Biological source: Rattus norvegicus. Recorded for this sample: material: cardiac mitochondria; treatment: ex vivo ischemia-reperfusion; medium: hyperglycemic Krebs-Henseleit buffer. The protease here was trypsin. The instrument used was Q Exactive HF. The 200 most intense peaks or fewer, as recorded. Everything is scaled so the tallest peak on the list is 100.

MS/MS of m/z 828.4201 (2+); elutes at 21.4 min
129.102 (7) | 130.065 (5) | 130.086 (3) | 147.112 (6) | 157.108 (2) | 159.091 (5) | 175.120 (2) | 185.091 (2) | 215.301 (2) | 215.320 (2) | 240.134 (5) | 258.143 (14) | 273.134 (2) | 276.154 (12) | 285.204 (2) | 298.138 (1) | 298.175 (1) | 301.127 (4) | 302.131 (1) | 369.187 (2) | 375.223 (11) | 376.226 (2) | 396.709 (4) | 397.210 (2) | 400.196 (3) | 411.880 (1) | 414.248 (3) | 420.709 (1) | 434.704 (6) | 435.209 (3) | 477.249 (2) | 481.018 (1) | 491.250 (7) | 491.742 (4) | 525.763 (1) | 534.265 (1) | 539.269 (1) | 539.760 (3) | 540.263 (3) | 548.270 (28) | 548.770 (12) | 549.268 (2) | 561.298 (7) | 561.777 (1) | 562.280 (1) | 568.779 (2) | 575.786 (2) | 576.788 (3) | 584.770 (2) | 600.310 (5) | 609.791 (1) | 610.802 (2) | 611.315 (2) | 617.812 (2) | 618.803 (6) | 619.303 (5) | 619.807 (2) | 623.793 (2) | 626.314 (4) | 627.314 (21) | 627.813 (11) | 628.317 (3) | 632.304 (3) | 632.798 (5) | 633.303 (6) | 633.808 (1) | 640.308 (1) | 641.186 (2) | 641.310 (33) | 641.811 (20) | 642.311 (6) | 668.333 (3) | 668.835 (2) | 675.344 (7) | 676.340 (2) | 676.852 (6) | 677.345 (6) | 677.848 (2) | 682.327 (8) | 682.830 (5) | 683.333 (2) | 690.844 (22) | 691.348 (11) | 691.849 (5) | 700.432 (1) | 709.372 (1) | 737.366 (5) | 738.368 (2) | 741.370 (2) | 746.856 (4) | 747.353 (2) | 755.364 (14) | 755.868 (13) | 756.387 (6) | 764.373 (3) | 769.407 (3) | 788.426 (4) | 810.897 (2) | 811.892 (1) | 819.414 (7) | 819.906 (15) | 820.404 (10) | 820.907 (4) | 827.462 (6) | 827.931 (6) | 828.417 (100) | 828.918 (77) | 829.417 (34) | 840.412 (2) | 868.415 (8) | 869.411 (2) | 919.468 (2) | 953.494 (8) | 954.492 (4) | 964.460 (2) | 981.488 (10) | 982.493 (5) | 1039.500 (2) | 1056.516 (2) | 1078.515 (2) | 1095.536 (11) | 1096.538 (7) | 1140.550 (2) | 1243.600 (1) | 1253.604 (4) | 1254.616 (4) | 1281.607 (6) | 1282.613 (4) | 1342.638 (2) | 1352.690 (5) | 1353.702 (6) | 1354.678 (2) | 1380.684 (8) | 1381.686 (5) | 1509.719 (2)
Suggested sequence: RKEGEHMINWVEK [99%]
Modified residues: none
Calculated mass: 1654.8250 Da
Precursor mass error: +0.4 ppm
Cleavages seen: 10 of 12
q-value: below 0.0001
Observed mass: 1654.826 Da
Residues the ladder does not order: R1-K2, G4-E5
Labelled peaks:
| m/z | ion |
|---|---|
| 129.10 | y1-H2O |
| 130.09 | y1-NH3 |
| 147.11 | y1 |
| 159.09 | immonium W |
| 258.14 | y2-H2O |
| 273.13 | NW-CO internal |
| 276.15 | y2 |
| 285.20 | b2 |
| 301.13 | NW internal |
| 302.13 | NW internal M+1 |
| 369.19 | b6 2+ |
| 375.22 | y3 |
| 376.23 | y3 M+1 |
| 400.20 | NWV internal |
| 414.25 | b3 |
| 434.70 | b7 2+ |
| 435.21 | b7 2+ M+1 |
| 491.25 | b8 2+ |
| 539.27 | b9-H2O 2+ |
| 539.76 | b9-NH3 2+ |
| 540.26 | b9-NH3 2+ M+1 |
| 548.27 | b9 2+ |
| 548.77 | b9 2+ M+1 |
| 549.27 | b9 2+ M+2 |
| 561.30 | y4 |
| 584.77 | y9-NH3 2+ |
| 600.31 | b5 |
| 632.30 | b10-H2O 2+ |
| 632.80 | b10-NH3 2+ |
| 633.30 | b10-NH3 2+ M+1 |
| 633.81 | b10-NH3 2+ M+2 |
| 641.31 | b10 2+ |
| 641.81 | b10 2+ M+1 |
| 642.31 | b10 2+ M+2 |
| 675.34 | y5 |
| 682.33 | b11-NH3 2+ |
| 682.83 | b11-NH3 2+ M+1 |
| 683.33 | b11-NH3 2+ M+2 |
| 690.84 | b11 2+ |
| 691.35 | b11 2+ M+1 |
| 691.85 | b11 2+ M+2 |
| 709.37 | a6 |
| 737.37 | b6 |
| 738.37 | b6 M+1 |
| 741.37 | y12-H2O 2+ |
| 746.86 | b12-NH3 2+ |
| 747.35 | b12-NH3 2+ M+1 |
| 755.36 | b12 2+ |
| 755.87 | b12 2+ M+1 |
| 788.43 | y6 |
| 819.41 | precursor-H2O 2+ |
| 819.91 | precursor-NH3 2+ |
| 820.40 | precursor-NH3 2+ M+1 |
| 820.91 | precursor-NH3 2+ M+2 |
| 828.42 | precursor 2+ |
| 828.92 | precursor 2+ M+1 |
| 829.42 | precursor 2+ M+2 |
| 840.41 | a7 |
| 868.42 | b7 |
| 869.41 | b7 M+1 |
| 919.47 | y7 |
| 953.49 | a8 |
| 954.49 | a8 M+1 |
| 964.46 | b8-NH3 |
| 981.49 | b8 |
| 982.49 | b8 M+1 |
| 1039.50 | y8-NH3 |
| 1056.52 | y8 |
| 1078.52 | b9-NH3 |
| 1095.54 | b9 |
| 1096.54 | b9 M+1 |
| 1281.61 | b10 |
| 1282.61 | b10 M+1 |
| 1352.69 | a11 |
| 1353.70 | a11 M+1 |
| 1380.68 | b11 |
| 1381.69 | b11 M+1 |
| 1509.72 | b12 |